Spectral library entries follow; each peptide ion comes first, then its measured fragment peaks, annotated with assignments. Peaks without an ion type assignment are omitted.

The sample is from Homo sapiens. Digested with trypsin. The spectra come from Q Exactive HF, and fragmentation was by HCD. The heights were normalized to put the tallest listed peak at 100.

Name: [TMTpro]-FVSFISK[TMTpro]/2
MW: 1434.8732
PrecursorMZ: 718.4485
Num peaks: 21
120.081 8 immonium F
305.215 56 tag ion
424.289 36 a(1)
451.321 63 y(1)
452.284 100 b(1)
520.342 3 y(2)-H2O
523.358 15 a(2)
538.353 77 y(2)
551.352 55 b(2)
620.373 8 b(3)-H2O
638.384 42 b(3)
651.438 29 y(3)
757.458 19 a(4)
767.442 21 b(4)-H2O
785.454 50 b(4)
798.506 19 y(4)
870.545 9 a(5)
885.539 35 y(5)
898.538 42 b(5)
984.607 19 y(6)
985.572 11 b(6)
Match probability: 99%